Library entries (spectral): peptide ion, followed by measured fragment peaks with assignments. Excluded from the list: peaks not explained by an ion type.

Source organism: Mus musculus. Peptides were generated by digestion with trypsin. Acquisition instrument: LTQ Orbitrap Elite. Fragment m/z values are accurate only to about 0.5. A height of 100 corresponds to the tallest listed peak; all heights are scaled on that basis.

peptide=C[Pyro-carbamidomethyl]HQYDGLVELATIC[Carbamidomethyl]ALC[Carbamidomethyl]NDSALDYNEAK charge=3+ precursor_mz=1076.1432
461.28 21 y4
624.39 27 y5
739.51 19 y6
852.42 29 y7
872.71 69 y15++
923.57 14 y8
956.56 25 b8
1010.57 17 y9
1015.25 11 y18++
1136.46 18 y20++
1185.93 21 y21++
1198.68 17 b10
1242.05 13 y22++
1269.59 43 b11
1270.45 15 b11 isotope
1370.59 14 b12
1383.95 19 b24++
1399.58 24 y12
1465.79 100 b13-H2O
1466.98 40 b13-H2O isotope
1483.92 36 b13
1484.75 17 b13 isotope
1743.82 12 y15
Estimated confidence: 85%